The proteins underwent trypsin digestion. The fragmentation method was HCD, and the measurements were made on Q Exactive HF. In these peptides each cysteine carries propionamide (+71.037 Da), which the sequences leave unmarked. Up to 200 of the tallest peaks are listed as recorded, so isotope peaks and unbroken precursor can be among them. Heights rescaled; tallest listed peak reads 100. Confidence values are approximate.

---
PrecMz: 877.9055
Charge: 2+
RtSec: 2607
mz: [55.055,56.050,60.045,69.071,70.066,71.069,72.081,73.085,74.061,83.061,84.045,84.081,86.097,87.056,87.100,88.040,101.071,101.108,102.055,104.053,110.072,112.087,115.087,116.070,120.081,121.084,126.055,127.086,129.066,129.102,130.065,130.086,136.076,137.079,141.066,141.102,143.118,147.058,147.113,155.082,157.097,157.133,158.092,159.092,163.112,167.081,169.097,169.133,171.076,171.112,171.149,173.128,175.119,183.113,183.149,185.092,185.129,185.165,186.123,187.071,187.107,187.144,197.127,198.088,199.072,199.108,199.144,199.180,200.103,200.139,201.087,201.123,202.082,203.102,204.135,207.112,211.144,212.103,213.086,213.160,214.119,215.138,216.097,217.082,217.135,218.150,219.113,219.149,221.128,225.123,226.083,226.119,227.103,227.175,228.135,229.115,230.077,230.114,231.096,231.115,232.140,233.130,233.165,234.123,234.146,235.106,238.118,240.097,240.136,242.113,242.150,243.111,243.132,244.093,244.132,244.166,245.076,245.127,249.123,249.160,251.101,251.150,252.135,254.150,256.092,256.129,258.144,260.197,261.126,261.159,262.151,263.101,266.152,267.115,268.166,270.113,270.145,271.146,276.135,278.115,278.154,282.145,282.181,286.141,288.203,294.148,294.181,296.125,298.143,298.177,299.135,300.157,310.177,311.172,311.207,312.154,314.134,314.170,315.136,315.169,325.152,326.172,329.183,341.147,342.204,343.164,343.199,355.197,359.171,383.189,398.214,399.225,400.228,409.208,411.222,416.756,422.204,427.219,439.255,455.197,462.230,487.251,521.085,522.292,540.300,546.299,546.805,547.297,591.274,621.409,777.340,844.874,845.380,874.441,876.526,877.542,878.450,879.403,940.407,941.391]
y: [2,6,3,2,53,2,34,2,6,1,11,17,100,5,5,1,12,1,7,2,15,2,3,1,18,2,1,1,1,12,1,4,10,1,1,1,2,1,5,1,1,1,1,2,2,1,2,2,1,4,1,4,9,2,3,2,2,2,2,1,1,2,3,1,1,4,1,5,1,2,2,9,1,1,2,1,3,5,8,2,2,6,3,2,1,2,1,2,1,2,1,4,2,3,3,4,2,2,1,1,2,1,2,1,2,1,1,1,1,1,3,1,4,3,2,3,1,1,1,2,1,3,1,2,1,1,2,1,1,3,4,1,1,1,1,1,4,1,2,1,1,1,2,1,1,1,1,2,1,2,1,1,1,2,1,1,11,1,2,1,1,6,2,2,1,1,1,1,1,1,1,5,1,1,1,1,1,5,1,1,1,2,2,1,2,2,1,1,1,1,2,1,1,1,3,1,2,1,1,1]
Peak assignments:
imm. L/I 86.097
imm. P 70.066
imm. F 120.081
imm. Q 101.071
b3 314.134
imm. E-H2O 84.045
imm. Y 136.076
y1 175.119
internal PD 213.086
imm. E 102.055
a1 74.061
internal PDL 326.172
imm. L/I isotope 87.100
b4 427.219
a4 399.225
internal LL-CO 199.180
a2 171.112
y2 262.151
b2 199.108
internal LL 227.175
imm. S 60.045
internal LF 261.159
internal PD-CO 185.092
b3-H2O 296.125
imm. P isotope 71.069
internal ES 217.082
internal LF-CO 233.165
y7 777.340
imm. R-NH3 112.087
internal FQ 276.135
b3 isotope 315.136
internal EA 201.087
b5 540.300
imm. F isotope 121.084
internal ES-H2O 199.072
a4 isotope 400.228
y5 591.274
imm. D 88.040
y8 940.407
internal AD 187.071
b4-H2O 409.208
y2-NH3 245.127
internal YA 235.106
b5-H2O 522.292
a3 286.141
internal DLL 342.204
internal DE 245.076
internal PDLL 439.255
imm. Y isotope 137.079
y1-NH3 158.092
y4 462.230
internal YA-CO 207.112
Leading candidate: TPDLLFQYADEAESR (prob. 98%)
Precursor error: -11.1 ppm
Intensity explained: 50%
Bond coverage: 10 of 14